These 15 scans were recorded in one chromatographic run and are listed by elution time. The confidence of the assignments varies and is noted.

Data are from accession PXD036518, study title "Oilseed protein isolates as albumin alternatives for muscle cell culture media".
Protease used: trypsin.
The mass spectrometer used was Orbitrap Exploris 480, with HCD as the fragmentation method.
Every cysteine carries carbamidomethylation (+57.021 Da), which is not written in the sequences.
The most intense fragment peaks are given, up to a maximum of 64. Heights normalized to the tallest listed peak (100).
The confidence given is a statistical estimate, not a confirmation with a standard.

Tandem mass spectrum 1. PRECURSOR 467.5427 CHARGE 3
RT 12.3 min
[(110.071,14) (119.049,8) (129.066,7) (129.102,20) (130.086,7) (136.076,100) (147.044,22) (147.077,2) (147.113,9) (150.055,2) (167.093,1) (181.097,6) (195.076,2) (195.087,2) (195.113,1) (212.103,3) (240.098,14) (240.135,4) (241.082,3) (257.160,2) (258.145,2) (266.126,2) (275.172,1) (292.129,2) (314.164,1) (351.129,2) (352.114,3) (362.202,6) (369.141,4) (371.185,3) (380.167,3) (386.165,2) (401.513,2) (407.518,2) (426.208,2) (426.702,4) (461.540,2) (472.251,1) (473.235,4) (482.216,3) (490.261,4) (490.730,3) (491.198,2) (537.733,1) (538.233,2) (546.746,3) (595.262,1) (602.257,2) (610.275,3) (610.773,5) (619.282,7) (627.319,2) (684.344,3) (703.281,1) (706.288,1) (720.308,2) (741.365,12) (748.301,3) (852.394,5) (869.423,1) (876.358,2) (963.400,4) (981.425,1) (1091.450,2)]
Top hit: YQQEQ[Ammonia-loss]GGHQSQK (prob. 60%) / YQQ[Ammonia-loss]EQGGHQSQK (prob. 15%)
These differ only in where the modification sits.
Labelled peaks (best match): 147.11 [y1] | 275.17 [y2] | 362.20 [y3] | 490.26 [y4] | 627.32 [y5] | 314.16 [y5^2] | 684.34 [y6] | 741.37 [y7] | 371.19 [y7^2] | 852.39 [y8] | 426.70 [y8^2] | 619.28 [y11^2] | 292.13 [b2] | 129.10 [y1-18] | 130.09 [y1-17] | 257.16 [y2-18] | 258.15 [y2-17] | 472.25 [y4-18] | 473.24 [y4-17] | 482.22 [y9-18^2] | 610.28 [y11-18^2] | 610.77 [y11-17^2] | 461.54 [prec-18^3] | 167.09 [internal GH-28] | 195.09 [internal GH] | 241.08 [internal EQ[Ammonia-loss]] | 266.13 [internal HQ] | 351.13 [internal QEQ[Ammonia-loss]-18] | 369.14 [internal QEQ[Ammonia-loss]] | 380.17 [internal GGHQ] | 386.17 [internal QQE] | 110.07 [immonium H] | 136.08 [immonium Y]

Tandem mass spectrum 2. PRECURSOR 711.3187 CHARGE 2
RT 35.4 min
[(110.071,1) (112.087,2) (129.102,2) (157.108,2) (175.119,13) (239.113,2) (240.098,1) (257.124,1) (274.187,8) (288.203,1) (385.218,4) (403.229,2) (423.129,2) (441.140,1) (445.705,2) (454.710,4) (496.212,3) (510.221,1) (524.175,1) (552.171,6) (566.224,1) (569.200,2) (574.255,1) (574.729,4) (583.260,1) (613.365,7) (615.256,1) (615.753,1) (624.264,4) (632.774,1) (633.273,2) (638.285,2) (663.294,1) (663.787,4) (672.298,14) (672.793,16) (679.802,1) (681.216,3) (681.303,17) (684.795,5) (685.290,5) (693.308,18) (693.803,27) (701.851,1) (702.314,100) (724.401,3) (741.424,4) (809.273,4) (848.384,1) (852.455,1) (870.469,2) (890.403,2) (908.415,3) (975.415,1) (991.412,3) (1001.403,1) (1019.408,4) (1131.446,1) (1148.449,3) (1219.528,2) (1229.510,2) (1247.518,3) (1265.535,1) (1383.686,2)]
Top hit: QQQEEQPLEVR with a calcium ion in place of two protons (+37.947 Da); the site is not settled (prob. 90%)
Labelled peaks: 175.12 [y1] | 274.19 [y2] | 403.23 [y3] | 613.37 [y5] | 741.42 [y6] | 870.47 [y7] | 583.26 [y9^2] | 257.12 [b2] | 552.17 [b4] | 681.22 [b5] | 809.27 [b6] | 1019.41 [b8] | 1148.45 [b9] | 1247.52 [b10] | 157.11 [y1-18] | 385.22 [y3-18] | 724.40 [y6-17] | 852.46 [y7-18] | 510.22 [y8-18^2] | 574.26 [y9-18^2] | 638.29 [y10-18^2] | 239.11 [b2-18] | 240.10 [b2-17] | 1001.40 [b8-18] | 1229.51 [b10-18] | 524.18 [a4] | 991.41 [a8] | 1219.53 [a10] | 702.31 [prec-18^2] | 112.09 [immonium R-17]

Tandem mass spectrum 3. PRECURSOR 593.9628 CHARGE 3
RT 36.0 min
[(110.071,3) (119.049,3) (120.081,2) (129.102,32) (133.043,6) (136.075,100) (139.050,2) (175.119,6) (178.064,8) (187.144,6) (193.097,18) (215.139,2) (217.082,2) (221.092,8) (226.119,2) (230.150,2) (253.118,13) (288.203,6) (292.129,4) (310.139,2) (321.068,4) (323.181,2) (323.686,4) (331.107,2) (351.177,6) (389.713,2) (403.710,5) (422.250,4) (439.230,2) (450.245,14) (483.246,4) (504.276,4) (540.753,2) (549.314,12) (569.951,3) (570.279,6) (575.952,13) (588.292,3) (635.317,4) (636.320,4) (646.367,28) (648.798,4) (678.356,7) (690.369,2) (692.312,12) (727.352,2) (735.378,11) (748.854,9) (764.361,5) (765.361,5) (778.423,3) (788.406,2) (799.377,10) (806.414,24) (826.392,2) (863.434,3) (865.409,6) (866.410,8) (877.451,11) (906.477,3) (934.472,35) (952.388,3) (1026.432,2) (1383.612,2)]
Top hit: AAAHVVEGAAGYAGHKAAE (prob. 85%)
Labelled peaks: 351.18 [b4] | 450.25 [b5] | 549.31 [b6] | 678.36 [b7] | 735.38 [b8] | 806.41 [b9] | 403.71 [b9^2] | 877.45 [b10] | 439.23 [b10^2] | 934.47 [b11] | 788.41 [b9-18] | 323.18 [a4] | 422.25 [a5] | 778.42 [a9] | 906.48 [a11] | 588.29 [prec-17^3] | 193.10 [internal GY-28] | 221.09 [internal GY] | 292.13 [internal AGY] | 110.07 [immonium H] | 136.08 [immonium Y]

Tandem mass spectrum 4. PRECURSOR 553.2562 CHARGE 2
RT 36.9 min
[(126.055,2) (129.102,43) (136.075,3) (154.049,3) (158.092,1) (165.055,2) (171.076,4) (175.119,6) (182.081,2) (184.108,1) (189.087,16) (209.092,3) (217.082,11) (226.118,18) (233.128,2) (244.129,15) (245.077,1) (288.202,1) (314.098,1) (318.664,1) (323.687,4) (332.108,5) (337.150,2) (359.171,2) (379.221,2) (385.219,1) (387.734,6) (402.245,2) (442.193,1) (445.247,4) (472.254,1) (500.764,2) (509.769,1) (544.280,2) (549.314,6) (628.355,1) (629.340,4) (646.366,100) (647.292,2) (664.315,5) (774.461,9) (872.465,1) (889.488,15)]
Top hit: QHGNIGGPYY (prob. 35%)
Labelled peaks: 182.08 [y1] | 442.19 [y3] | 664.32 [b7] | 647.29 [b7-17] | 136.08 [immonium Y]

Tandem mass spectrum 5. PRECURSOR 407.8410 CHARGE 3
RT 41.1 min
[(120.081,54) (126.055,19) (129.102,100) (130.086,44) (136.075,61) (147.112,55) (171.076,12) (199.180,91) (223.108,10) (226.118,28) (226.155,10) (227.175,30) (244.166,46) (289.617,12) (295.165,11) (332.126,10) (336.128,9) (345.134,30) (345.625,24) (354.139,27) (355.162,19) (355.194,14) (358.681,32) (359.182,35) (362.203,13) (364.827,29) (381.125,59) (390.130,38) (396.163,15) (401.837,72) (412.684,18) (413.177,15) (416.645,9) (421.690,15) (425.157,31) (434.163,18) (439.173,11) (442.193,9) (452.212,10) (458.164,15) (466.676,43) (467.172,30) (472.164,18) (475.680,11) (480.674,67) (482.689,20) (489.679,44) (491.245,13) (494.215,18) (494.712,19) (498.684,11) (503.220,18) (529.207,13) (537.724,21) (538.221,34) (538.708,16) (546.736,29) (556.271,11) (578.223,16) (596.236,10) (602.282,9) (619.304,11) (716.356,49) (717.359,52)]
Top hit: ESYFVDAQPK, carrying a calcium ion in place of two protons (+37.947 Da) at an undetermined site (prob. 90%)
Labelled peaks: 147.11 [y1] | 244.17 [y2] | 596.24 [y5] | 421.69 [y7^2] | 503.22 [y8^2] | 546.74 [y9^2] | 364.83 [y9^3] | 129.10 [y1-18] | 130.09 [y1-17] | 226.16 [y2-18] | 355.19 [y3-17] | 578.22 [y5-18] | 289.62 [y5-18^2] | 412.68 [y7-18^2] | 413.18 [y7-17^2] | 494.22 [y8-18^2] | 494.71 [y8-17^2] | 538.22 [y9-17^2] | 401.84 [prec-18^3] | 120.08 [immonium F] | 136.08 [immonium Y]

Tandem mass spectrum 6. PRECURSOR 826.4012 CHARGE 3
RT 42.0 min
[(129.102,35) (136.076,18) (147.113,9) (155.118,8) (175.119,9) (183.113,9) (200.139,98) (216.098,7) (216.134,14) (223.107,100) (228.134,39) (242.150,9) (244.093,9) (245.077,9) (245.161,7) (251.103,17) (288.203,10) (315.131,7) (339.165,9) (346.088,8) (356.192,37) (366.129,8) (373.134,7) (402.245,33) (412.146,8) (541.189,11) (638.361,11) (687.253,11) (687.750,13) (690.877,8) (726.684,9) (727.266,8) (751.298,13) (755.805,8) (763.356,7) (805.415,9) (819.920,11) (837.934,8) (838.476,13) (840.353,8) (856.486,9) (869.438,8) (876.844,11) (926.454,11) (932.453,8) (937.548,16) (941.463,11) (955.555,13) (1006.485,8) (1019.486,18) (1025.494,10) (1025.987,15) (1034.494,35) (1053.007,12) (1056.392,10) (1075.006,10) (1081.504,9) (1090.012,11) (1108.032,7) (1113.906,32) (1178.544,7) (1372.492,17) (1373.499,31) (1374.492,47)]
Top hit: NLQGENEEEDSGAIVTVK[Hex]GGLR (prob. 25%)
Labelled peaks: 175.12 [y1] | 288.20 [y2] | 402.25 [y4] | 228.13 [b2] | 356.19 [b3] | 837.93 [y15-18^2] | 339.17 [b3-17] | 200.14 [a2] | 216.10 [internal SGA] | 242.15 [internal GAI] | 315.13 [internal QGE] | 373.13 [internal ENE]

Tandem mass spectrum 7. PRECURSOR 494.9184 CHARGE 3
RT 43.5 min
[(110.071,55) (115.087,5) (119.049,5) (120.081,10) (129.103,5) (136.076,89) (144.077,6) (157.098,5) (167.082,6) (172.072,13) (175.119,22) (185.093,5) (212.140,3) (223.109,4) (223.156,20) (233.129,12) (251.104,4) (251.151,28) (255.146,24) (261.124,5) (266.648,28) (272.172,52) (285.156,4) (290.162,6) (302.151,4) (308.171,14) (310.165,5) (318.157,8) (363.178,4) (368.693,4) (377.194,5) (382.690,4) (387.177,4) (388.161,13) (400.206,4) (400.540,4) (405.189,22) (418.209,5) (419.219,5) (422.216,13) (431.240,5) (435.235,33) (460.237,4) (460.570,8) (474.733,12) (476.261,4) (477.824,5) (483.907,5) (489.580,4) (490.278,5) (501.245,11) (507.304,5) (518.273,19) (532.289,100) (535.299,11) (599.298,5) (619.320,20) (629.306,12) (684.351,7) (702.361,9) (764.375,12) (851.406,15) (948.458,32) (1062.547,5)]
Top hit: NGLHLPS[Dehydrated]YSPYPR (prob. 60%)
Labelled peaks: 175.12 [y1] | 272.17 [y2] | 435.24 [y3] | 532.29 [y4] | 266.65 [y4^2] | 619.32 [y5] | 310.17 [y5^2] | 851.41 [y7] | 948.46 [y8] | 474.73 [y8^2] | 400.21 [y10^3] | 172.07 [b2] | 285.16 [b3] | 422.22 [b4] | 535.30 [b5] | 255.15 [y2-17] | 418.21 [y3-17] | 764.38 [y6-18] | 382.69 [y6-18^2] | 405.19 [b4-17] | 518.27 [b5-17] | 684.35 [b7-17] | 144.08 [a2] | 507.30 [a5] | 157.10 [internal SP-28] | 167.08 [internal PS[Dehydrated]] | 185.09 [internal SP] | 223.11 [internal YS-28] | 223.16 [internal LH-28] | 233.13 [internal PY-28] | 251.10 [internal YS] | 251.15 [internal LH] | 261.12 [internal PY] | 308.17 [internal GLH] | 110.07 [immonium H] | 136.08 [immonium Y] | 400.54 [y10^3 iso1]

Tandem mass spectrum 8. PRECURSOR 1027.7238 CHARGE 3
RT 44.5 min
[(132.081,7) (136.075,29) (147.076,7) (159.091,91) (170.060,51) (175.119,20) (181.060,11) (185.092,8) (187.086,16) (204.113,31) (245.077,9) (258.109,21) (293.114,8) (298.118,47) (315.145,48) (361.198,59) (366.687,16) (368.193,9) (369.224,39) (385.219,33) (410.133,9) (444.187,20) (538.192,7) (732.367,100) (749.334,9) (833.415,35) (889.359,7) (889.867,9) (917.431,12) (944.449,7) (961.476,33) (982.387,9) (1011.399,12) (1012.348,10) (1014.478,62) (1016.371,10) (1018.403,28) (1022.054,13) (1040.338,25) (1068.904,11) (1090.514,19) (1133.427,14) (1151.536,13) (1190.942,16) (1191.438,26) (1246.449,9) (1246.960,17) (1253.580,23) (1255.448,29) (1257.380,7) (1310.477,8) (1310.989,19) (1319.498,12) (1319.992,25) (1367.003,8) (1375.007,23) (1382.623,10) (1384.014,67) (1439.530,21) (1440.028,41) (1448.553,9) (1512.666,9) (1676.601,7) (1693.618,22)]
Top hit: WQEQEDEDEDEDEEYEQTPSYPPR + a potassium ion in place of a proton (+37.956 Da) (site open) (prob. 40%)
Labelled peaks: 175.12 [y1] | 369.22 [y3] | 889.36 [y14^2] | 1011.40 [y16^2] | 1068.90 [y17^2] | 1133.43 [y18^2] | 1190.94 [y19^2] | 1255.45 [y20^2] | 1319.50 [y21^2] | 1384.01 [y22^2] | 315.15 [b2] | 444.19 [b3] | 1246.45 [y20-18^2] | 1246.96 [y20-17^2] | 1310.48 [y21-18^2] | 1310.99 [y21-17^2] | 1375.01 [y22-18^2] | 1439.53 [y23-17^2] | 298.12 [b2-17] | 1022.05 [prec-17^3] | 136.08 [immonium Y] | 159.09 [immonium W] | 889.87 [y14^2 iso1] | 1191.44 [y19^2 iso1] | 1319.99 [y21^2 iso1] | 1440.03 [y23-17^2 iso1]

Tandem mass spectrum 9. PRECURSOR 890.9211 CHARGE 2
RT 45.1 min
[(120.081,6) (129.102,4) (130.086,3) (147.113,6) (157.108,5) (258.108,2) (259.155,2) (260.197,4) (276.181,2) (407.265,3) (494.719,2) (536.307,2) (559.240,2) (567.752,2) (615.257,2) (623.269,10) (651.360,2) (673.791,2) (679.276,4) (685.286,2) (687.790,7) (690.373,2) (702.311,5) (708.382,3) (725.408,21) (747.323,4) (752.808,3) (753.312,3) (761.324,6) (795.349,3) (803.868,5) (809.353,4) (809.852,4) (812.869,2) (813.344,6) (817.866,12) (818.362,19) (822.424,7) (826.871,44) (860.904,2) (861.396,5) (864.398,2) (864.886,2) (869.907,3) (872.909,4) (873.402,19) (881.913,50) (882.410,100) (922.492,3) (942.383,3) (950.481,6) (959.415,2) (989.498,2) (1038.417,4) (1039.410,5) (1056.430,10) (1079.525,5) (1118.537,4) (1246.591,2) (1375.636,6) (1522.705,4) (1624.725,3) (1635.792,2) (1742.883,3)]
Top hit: RFYLAGNQEQEFLK and a calcium ion in place of two protons (+37.947 Da), position not fixed by the fragments (prob. 90%)
Labelled peaks: 147.11 [y1] | 260.20 [y2] | 407.27 [y3] | 536.31 [y4] | 959.42 [y7] | 1624.73 [y13] | 812.87 [y13^2] | 651.36 [b5] | 708.38 [b6] | 822.42 [b7] | 950.48 [b8] | 559.24 [b9^2] | 623.27 [b10^2] | 687.79 [b11^2] | 761.32 [b12^2] | 817.87 [b13^2] | 129.10 [y1-18] | 130.09 [y1-17] | 813.34 [y6-18] | 942.38 [y7-17] | 1056.43 [y8-17] | 803.87 [y13-18^2] | 690.37 [b6-18] | 679.28 [b11-17^2] | 752.81 [b12-17^2] | 809.35 [b13-17^2] | 276.18 [a2] | 922.49 [a8] | 881.91 [prec-18^2] | 882.41 [prec-17^2] | 258.11 [internal QE] | 120.08 [immonium F] | 753.31 [b12-17^2 iso1] | 809.85 [b13-17^2 iso1] | 818.36 [b13^2 iso1]

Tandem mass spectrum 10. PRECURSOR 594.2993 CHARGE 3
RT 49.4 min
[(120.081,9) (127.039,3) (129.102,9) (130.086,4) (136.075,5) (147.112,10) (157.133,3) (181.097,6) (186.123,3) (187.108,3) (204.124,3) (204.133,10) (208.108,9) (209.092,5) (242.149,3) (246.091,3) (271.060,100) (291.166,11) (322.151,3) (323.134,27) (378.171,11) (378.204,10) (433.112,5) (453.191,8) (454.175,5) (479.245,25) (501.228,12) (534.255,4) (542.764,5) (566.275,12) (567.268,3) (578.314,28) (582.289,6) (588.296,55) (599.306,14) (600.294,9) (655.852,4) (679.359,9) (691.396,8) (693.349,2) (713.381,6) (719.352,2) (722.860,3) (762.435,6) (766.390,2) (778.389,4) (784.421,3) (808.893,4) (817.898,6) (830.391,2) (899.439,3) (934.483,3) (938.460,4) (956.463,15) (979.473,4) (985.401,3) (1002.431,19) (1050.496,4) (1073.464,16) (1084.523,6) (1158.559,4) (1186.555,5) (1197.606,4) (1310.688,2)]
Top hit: QPNMILQGDAIVTSSGK with a sodium ion in place of a proton (+21.982 Da) (unlocalised) (prob. 90%)
Labelled peaks: 147.11 [y1] | 204.13 [y2] | 291.17 [y3] | 479.25 [y5] | 578.31 [y6] | 691.40 [y7] | 762.44 [y8] | 899.44 [y9] | 956.46 [y10] | 1084.52 [y11] | 542.76 [y11^2] | 1197.61 [y12] | 599.31 [y12^2] | 1310.69 [y13] | 655.85 [y13^2] | 778.39 [y15^2] | 129.10 [y1-18] | 130.09 [y1-17] | 186.12 [y2-18] | 187.11 [y2-17] | 938.46 [y10-18] | 534.26 [y11-17^2] | 208.11 [b2-18] | 209.09 [b2-17] | 322.15 [b3-18] | 323.13 [b3-17] | 453.19 [b4-18] | 454.18 [b4-17] | 566.28 [b5-18] | 679.36 [b6-18] | 1002.43 [b9-17] | 1073.46 [b10-17] | 1186.56 [b11-17] | 588.30 [prec-18^3] | 242.15 [internal LQ] | 246.09 [internal NM]

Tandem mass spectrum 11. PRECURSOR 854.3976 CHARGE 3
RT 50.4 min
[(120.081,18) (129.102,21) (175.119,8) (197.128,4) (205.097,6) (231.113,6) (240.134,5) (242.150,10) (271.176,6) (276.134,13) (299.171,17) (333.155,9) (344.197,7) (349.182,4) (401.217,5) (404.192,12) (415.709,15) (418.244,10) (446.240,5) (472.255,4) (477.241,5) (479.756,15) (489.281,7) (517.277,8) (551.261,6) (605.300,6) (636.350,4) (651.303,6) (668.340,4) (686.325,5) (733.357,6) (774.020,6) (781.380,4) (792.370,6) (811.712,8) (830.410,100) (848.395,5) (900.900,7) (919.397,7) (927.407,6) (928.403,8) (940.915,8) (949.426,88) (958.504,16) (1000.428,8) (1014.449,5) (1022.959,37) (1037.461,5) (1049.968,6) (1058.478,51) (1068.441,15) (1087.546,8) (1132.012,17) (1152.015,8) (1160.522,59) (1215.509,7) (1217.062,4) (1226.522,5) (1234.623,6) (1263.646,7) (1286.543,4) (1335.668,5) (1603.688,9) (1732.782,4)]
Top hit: GAIGFAFPGCPETFEKPQQQSSR and a sodium ion in place of a proton (+21.982 Da), position not fixed by the fragments (prob. 90%)
Labelled peaks: 175.12 [y1] | 349.18 [y3] | 477.24 [y4] | 605.30 [y5] | 733.36 [y6] | 830.41 [y7] | 415.71 [y7^2] | 958.50 [y8] | 479.76 [y8^2] | 1087.55 [y9] | 1234.62 [y10] | 1335.67 [y11] | 668.34 [y11^2] | 792.37 [y13^2] | 900.90 [y15^2] | 949.43 [y16^2] | 1022.96 [y17^2] | 1058.48 [y18^2] | 1132.01 [y19^2] | 1160.52 [y20^2] | 774.02 [y20^3] | 1217.06 [y21^2] | 811.71 [y21^3] | 242.15 [b3] | 299.17 [b4] | 446.24 [b5] | 517.28 [b6] | 1226.52 [b12] | 1603.69 [b15] | 940.92 [y16-17^2] | 1014.45 [y17-17^2] | 1049.97 [y18-17^2] | 1152.02 [y20-17^2] | 271.18 [a4] | 418.24 [a5] | 489.28 [a6] | 848.40 [prec-18^3] | 205.10 [internal GF] | 276.13 [internal GFA] | 120.08 [immonium F]

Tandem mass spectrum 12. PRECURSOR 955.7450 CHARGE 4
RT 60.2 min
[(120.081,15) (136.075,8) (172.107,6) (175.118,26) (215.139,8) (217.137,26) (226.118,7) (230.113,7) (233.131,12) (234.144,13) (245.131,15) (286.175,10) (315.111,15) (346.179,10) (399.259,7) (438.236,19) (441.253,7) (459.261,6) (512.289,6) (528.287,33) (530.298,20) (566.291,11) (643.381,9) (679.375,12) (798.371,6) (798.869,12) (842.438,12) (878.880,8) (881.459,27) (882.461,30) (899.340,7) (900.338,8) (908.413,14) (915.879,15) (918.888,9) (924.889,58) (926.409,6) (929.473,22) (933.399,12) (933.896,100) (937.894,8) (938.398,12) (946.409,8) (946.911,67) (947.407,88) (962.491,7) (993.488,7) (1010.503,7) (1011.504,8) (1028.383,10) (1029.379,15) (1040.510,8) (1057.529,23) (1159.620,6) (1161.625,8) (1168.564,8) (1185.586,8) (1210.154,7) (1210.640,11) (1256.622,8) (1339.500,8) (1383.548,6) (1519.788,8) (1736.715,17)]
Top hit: unknown

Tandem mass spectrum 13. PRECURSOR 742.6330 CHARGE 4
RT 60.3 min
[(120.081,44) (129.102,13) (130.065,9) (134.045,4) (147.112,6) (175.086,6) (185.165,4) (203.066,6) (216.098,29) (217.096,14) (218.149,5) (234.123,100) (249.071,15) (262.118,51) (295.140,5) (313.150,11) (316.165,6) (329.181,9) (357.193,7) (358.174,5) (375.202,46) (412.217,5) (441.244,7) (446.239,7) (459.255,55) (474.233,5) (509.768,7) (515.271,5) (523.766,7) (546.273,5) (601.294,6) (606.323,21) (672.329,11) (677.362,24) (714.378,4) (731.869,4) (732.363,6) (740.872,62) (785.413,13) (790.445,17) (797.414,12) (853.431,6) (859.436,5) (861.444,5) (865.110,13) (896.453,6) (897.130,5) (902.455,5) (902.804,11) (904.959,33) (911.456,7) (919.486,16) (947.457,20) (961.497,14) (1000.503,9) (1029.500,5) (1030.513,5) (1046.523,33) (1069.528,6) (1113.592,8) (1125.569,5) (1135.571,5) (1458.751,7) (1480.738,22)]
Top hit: NFLAGSKDNVISQIPSQVQELAFPGSAK + a sodium ion in place of a proton (+21.982 Da) (site open) (prob. 90%)
Labelled peaks: 147.11 [y1] | 218.15 [y2] | 459.26 [y5] | 606.32 [y6] | 677.36 [y7] | 790.45 [y8] | 1069.53 [y10] | 1480.74 [y14] | 740.87 [y14^2] | 797.41 [y15^2] | 861.44 [y16^2] | 904.96 [y17^2] | 961.50 [y18^2] | 1125.57 [y21^2] | 865.11 [y25^3] | 902.80 [y26^3] | 262.12 [b2] | 375.20 [b3] | 446.24 [b4] | 947.46 [b9] | 474.23 [b9^2] | 1046.52 [b10] | 523.77 [b10^2] | 129.10 [y1-18] | 441.24 [y5-18] | 731.87 [y14-18^2] | 732.36 [y14-17^2] | 896.45 [y17-17^2] | 357.19 [b3-18] | 358.17 [b3-17] | 1029.50 [b10-17] | 234.12 [a2] | 216.10 [internal SQ] | 295.14 [internal PSQ-18] | 313.15 [internal PSQ] | 316.17 [internal AFP] | 329.18 [internal ISQ] | 412.22 [internal PSQV] | 120.08 [immonium F]

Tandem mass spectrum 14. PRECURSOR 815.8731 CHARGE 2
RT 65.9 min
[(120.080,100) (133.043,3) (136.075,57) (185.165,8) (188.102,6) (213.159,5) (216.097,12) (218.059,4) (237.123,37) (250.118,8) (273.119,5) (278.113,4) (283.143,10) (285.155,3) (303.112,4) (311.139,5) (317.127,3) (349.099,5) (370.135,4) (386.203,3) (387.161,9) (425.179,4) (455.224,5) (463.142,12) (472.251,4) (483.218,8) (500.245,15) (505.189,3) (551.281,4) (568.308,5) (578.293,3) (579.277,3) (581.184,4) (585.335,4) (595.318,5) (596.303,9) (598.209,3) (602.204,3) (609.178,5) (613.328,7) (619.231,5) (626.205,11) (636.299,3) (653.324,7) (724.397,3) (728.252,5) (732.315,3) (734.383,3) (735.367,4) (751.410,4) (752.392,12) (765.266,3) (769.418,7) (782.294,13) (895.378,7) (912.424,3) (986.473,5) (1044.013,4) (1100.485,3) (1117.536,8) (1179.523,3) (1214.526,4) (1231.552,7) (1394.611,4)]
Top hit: NTGNLLGVCGMNYFA (prob. 99%)
Labelled peaks: 237.12 [y2] | 216.10 [b2] | 273.12 [b3] | 387.16 [b4] | 500.25 [b5] | 613.33 [b6] | 769.42 [b8] | 986.47 [b10] | 1231.55 [b12] | 1394.61 [b13] | 370.14 [b4-17] | 483.22 [b5-17] | 595.32 [b6-18] | 596.30 [b6-17] | 653.32 [b7-17] | 751.41 [b8-18] | 752.39 [b8-17] | 912.42 [b9-17] | 1100.49 [b11-17] | 1214.53 [b12-17] | 188.10 [a2] | 472.25 [a5] | 585.34 [a6] | 218.06 [internal CG] | 250.12 [internal NY-28] | 278.11 [internal NY] | 283.14 [internal YF-28] | 285.16 [internal GNL] | 303.11 [internal GMN] | 311.14 [internal YF] | 317.13 [internal GVC] | 349.10 [internal CGM] | 386.20 [internal TGNL] | 425.18 [internal NYF] | 463.14 [internal CGMN] | 120.08 [immonium F] | 133.04 [immonium C(cam)] | 136.08 [immonium Y]

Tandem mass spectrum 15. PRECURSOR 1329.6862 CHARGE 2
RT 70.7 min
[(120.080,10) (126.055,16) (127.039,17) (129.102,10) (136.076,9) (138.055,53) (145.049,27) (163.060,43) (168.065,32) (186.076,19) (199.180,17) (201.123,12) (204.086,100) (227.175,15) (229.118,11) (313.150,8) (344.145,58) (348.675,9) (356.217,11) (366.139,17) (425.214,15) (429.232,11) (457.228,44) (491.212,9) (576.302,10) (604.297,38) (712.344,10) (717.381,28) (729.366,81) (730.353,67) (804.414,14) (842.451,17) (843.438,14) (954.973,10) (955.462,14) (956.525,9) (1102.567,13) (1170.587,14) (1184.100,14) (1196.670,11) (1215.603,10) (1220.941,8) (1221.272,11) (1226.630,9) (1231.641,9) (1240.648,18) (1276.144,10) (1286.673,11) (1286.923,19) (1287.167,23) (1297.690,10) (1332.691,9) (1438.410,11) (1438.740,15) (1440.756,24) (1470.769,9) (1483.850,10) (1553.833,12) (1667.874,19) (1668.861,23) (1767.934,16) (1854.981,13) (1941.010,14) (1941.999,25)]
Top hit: DLDIFLSSVDIN[Deamidated]EGALLLPHFNSK (prob. 50%) / DLDIFLSSVDINEGALLLPHFN[Deamidated]SK (prob. 35%)
These differ only in where the modification sits.
Labelled peaks (best match): 729.37 [y6] | 842.45 [y7] | 1196.67 [y11] | 1440.76 [y13] | 1553.83 [y14] | 1668.86 [y15] | 1767.93 [y16] | 1942.00 [y18] | 229.12 [b2] | 344.15 [b3] | 457.23 [b4] | 604.30 [b5] | 717.38 [b6] | 804.41 [b7] | 129.10 [y1-18] | 712.34 [y6-17] | 201.12 [a2] | 429.23 [a4] | 576.30 [a5] | 120.08 [immonium F]